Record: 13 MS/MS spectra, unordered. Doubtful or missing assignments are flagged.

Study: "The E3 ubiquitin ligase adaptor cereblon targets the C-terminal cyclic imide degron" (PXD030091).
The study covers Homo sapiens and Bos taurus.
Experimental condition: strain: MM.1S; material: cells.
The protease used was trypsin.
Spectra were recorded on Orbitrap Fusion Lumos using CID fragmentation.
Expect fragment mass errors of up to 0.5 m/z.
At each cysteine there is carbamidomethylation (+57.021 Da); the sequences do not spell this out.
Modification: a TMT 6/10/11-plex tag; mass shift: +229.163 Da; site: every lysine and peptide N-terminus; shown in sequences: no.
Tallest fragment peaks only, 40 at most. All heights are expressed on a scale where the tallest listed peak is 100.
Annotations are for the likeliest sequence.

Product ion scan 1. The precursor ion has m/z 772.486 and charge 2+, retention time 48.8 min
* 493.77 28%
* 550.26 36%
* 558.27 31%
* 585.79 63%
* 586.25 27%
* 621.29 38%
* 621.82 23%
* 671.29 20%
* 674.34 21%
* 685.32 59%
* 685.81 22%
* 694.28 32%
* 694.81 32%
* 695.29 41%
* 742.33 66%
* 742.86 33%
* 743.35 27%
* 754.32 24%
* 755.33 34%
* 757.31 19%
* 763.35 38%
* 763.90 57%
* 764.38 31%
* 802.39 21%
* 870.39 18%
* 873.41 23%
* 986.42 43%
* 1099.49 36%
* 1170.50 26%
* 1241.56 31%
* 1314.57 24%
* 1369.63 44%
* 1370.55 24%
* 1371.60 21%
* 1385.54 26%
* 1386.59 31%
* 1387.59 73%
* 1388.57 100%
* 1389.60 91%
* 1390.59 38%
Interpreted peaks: 742.33 [y7], 585.79 [b7(2+)], 685.32 [b9(2+)], 1369.63 [b9], 986.42 [b5], 621.29 [b8(2+)], 763.35 [precursor-18(2+)], 550.26 [b6(2+)], 1099.49 [b6], 558.27 [y5], 1241.56 [b8], 493.77 [b5(2+)], 1170.50 [b7], 1370.55 [b9+i], 873.41 [b4], 674.34 [b2], 802.39 [b3], 671.29 [y6], 870.39 [y8]
Call: SKQAILAAQR
Probability: 0.99

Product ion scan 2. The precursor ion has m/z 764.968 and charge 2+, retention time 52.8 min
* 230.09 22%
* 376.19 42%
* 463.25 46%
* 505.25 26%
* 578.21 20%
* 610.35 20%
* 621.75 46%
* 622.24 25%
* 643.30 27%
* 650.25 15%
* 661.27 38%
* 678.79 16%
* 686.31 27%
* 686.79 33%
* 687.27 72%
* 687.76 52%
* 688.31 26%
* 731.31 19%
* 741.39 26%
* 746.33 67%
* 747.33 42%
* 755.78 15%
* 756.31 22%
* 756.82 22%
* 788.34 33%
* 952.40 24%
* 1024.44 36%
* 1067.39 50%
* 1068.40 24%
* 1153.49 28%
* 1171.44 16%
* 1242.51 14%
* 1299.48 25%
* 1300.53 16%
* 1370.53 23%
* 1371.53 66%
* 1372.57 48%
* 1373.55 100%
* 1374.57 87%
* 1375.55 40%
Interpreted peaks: 621.75 [y7(2+)], 376.19 [y1], 1024.44 [b6], 788.34 [y5], 1153.49 [b7], 505.25 [y2], 741.39 [b3], 756.82 [precursor-17(2+)], 731.31 [y4], 755.78 [precursor-18(2+)], 1242.51 [y7]
Call: GPKGPEEK
Probability: 0.98

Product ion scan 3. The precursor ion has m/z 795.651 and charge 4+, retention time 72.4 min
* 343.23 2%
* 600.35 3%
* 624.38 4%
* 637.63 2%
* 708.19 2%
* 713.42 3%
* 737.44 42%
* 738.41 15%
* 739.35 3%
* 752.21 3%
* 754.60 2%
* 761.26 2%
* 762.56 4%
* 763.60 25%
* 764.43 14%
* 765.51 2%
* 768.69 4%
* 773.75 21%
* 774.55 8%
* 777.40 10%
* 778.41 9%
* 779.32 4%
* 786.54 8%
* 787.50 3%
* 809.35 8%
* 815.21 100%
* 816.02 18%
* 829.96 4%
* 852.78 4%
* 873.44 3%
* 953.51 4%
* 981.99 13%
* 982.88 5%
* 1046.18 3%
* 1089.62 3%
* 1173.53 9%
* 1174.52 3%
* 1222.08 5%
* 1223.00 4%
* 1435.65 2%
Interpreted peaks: 815.21 [y28(3+)], 737.44 [b5], 738.41 [b5+i], 981.99 [y23(2+)], 777.40 [y19-18(2+)], 1173.53 [y27(2+)], 786.54 [y19(2+)], 1222.08 [y28(2+)], 624.38 [b4], 953.51 [y22(2+)], 829.96 [y20(2+)], 873.44 [y21(2+)], 1046.18 [y24(2+)], 343.23 [b1]
Call: LPLALPPASQGCSSGGGGGGSSAGGSGNSRPPR
Probability: 0.90

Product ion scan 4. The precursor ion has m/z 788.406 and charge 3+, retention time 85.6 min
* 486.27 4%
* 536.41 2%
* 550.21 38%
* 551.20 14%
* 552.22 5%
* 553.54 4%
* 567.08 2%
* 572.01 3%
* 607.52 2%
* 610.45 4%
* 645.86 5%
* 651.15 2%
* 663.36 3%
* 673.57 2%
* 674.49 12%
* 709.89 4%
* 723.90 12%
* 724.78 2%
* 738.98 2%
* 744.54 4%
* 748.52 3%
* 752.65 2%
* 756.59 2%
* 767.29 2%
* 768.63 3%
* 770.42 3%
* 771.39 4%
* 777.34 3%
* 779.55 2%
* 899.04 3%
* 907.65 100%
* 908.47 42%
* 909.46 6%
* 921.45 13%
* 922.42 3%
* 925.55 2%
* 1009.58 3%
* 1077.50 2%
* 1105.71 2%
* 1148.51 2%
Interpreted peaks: 907.65 [b15(2+)], 550.21 [y4], 551.20 [y4+i], 744.54 [b12(2+)], 572.01 [b9(2+)], 777.34 [y6], 663.36 [y5], 767.29 [y14(2+)]
Call: WVPFAAVAAANCVNIPM[+15.9949]MR
Probability: 0.30
Could also be: WVPFAAVAAANCVNIPMM[+15.9949]R, 0.30; something unlisted, 0.40

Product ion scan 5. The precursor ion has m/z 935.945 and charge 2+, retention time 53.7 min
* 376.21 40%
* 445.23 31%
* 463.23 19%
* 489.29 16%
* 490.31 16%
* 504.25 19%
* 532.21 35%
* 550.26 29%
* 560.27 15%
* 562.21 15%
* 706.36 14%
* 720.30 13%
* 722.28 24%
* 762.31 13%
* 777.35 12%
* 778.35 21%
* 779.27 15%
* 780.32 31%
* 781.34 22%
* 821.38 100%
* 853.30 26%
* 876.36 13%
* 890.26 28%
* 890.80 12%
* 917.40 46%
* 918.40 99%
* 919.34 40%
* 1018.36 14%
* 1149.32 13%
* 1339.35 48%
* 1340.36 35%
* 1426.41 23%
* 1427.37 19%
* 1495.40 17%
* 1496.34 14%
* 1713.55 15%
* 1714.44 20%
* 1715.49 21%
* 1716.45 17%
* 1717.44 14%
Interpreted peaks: 1339.35 [y9], 376.21 [y1], 1340.36 [y9+i], 532.21 [b3], 445.23 [b2], 890.26 [b6], 853.30 [y5], 722.28 [y4], 1426.41 [y10], 1427.37 [y10+i], 504.25 [a3], 1495.40 [b11], 562.21 [y3], 1496.34 [b11+i], 1018.36 [b7], 1149.32 [b8]
Call: SQSPTCQMCGEK
Probability: 0.99

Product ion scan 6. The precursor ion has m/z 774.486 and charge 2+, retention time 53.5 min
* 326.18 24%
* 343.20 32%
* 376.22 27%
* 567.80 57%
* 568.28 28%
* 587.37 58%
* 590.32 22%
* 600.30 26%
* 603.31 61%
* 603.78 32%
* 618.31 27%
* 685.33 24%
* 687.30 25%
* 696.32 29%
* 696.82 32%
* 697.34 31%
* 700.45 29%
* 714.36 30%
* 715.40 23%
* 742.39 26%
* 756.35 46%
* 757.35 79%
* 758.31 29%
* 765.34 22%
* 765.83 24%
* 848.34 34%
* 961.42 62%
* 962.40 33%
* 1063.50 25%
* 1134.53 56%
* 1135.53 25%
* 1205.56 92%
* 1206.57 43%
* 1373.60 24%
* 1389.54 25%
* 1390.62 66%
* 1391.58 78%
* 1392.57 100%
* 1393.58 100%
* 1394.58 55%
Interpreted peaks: 1205.56 [b7], 961.42 [y9], 603.31 [b7(2+)], 587.37 [b1], 567.80 [b6(2+)], 1134.53 [b6], 1206.57 [b7+i], 848.34 [y8], 962.40 [y9+i], 343.20 [y3 or y7(2+)], 700.45 [b2], 687.30 [b9(2+)], 1135.53 [b6+i], 1063.50 [b5], 685.33 [y7], 765.34 [precursor-18(2+)]
Call: KLYSIAAPAR
Probability: 0.99

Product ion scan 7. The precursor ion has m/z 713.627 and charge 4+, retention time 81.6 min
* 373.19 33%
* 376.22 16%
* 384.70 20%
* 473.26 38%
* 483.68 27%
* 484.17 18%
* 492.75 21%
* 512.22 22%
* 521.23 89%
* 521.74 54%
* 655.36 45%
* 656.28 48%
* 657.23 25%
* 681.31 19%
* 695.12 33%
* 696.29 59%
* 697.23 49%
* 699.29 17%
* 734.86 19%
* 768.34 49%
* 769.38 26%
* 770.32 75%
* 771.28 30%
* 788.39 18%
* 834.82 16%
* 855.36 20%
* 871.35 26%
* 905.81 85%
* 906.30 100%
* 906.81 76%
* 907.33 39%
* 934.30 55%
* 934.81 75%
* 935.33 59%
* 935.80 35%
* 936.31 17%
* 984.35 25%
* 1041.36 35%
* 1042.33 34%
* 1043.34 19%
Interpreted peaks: 906.30 [y17(2+)], 770.32 [y7], 934.81 [y18(2+)], 768.34 [b6], 656.28 [y5], 655.36 [b5], 473.26 [a3], 373.19 [y3], 771.28 [y7+i], 769.38 [b6+i], 871.35 [y8], 657.23 [y5+i], 984.35 [b8], 492.75 [b8(2+)], 384.70 [b6(2+)], 855.36 [b7]
Call: LTGPGLSEGPEPSISVMVTGGPWPTR
Probability: 0.90

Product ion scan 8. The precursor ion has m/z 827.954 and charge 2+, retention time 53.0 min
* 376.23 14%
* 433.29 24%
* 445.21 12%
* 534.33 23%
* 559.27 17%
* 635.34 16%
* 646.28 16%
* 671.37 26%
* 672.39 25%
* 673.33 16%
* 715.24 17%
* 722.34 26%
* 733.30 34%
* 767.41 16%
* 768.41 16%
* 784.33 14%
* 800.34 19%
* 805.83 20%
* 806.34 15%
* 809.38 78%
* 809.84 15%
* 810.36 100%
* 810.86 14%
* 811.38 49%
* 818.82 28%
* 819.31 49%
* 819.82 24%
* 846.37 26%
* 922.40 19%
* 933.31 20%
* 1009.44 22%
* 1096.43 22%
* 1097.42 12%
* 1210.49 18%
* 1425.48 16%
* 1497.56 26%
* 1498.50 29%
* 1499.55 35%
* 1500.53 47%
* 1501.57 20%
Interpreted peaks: 809.38 [y6], 819.31 [precursor-18(2+)], 733.30 [b5], 722.34 [y5], 846.37 [b6], 433.29 [y2], 534.33 [y3], 1009.44 [y8], 1096.43 [y9], 933.31 [b7], 922.40 [y7], 1210.49 [y10], 559.27 [b3], 715.24 [b5-18], 635.34 [y4], 646.28 [b4], 376.23 [y1], 1097.42 [y9+i], 445.21 [b2]
Call: SQNSSISSTTGK
Probability: 0.99

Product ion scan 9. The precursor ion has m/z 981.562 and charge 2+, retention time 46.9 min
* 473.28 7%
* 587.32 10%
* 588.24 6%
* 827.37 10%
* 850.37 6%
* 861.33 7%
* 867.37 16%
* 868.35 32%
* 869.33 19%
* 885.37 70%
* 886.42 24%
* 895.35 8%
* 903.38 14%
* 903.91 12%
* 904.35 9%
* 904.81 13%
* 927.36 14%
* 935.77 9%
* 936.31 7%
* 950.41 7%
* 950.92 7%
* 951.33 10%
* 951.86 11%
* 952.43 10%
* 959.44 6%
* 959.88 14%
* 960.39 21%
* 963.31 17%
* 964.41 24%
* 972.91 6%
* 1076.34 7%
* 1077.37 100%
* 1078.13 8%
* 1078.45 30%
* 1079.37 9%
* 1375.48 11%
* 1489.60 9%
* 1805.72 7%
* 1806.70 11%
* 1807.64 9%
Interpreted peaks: 1077.37 [b5], 885.37 [y6], 868.35 [y6-17], 886.42 [y6+i], 869.33 [y6-17+i], 867.37 [y6-18], 1375.48 [y10], 587.32 [b1], 1489.60 [b9], 861.33 [b3], 473.28 [y2]
Call: KCNTDQAGRPK
Probability: 0.90

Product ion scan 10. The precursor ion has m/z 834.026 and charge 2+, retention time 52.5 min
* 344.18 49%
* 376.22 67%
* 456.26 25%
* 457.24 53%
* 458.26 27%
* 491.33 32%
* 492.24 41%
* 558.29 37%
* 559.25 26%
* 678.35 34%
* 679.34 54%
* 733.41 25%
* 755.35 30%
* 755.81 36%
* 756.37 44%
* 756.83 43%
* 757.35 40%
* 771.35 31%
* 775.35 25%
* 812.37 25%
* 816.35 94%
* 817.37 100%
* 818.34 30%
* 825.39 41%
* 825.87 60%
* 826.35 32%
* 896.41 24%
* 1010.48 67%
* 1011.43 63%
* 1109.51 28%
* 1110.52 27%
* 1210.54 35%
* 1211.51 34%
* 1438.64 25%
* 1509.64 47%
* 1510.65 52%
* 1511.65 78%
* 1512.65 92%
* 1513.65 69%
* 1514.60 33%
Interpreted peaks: 376.22 [y1], 1010.48 [y4], 457.24 [b2], 344.18 [b1], 558.29 [b3], 1210.54 [y6], 1211.51 [y6+i], 771.35 [b5], 1109.51 [y5], 733.41 [y2], 896.41 [y3]
Call: NLTVNYKK
Probability: 0.99

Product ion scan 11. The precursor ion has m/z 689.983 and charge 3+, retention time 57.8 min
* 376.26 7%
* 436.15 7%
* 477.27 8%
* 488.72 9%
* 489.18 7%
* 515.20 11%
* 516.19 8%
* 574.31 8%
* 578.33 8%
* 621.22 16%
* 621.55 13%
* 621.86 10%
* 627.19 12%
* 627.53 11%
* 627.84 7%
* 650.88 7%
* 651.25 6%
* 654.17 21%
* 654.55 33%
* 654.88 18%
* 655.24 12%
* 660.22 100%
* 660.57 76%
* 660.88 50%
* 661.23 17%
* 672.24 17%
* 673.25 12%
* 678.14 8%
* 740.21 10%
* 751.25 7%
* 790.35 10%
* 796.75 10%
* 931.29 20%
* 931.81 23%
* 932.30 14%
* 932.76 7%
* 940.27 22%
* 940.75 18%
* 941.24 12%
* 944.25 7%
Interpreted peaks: 660.22 [b11(2+)], 940.27 [b16(2+)], 796.75 [b13(2+)], 790.35 [b6], 740.21 [b12(2+)], 489.18 [b3], 651.25 [b11-18(2+)]
Call: TSASDVDADNNCLGTEVA
Probability: 0.60
Could also be: something unlisted, 0.40

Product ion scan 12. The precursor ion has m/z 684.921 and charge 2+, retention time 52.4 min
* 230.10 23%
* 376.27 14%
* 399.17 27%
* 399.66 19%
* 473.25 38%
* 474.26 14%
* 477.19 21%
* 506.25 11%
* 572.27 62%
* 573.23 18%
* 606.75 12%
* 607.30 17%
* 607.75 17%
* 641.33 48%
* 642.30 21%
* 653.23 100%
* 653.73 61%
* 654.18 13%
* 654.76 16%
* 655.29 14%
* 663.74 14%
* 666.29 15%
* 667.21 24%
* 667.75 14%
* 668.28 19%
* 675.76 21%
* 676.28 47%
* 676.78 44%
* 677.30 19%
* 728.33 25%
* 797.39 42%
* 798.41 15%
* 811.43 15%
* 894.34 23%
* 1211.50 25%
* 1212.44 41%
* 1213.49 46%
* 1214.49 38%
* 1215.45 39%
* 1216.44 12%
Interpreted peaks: 572.27 [b4], 641.33 [y4], 676.28 [precursor-18(2+)], 676.78 [precursor-17(2+)], 797.39 [y5], 473.25 [y2], 399.17 [y5(2+)], 728.33 [b5], 642.30 [y4+i], 573.23 [b4+i], 798.41 [y5+i], 474.26 [y2+i], 376.27 [y1]
Call: GLGDRPAPK
Probability: 0.95

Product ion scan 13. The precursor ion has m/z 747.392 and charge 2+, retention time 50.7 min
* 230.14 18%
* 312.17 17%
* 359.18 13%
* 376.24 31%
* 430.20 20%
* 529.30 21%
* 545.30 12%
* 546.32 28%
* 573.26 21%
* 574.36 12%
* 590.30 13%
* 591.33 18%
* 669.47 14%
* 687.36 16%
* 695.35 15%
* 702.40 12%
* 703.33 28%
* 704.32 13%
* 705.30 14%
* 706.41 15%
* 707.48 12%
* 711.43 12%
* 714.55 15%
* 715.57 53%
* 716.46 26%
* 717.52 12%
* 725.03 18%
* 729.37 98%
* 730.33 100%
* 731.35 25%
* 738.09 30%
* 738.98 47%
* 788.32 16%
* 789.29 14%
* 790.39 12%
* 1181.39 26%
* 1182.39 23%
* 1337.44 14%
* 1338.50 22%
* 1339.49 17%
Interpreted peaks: 376.24 [y1], 788.32 [b5], 706.41 [y4], 359.18 [y1-17], 590.30 [y3-17], 545.30 [b3]
Call: NSNNEVACK
Probability: 0.90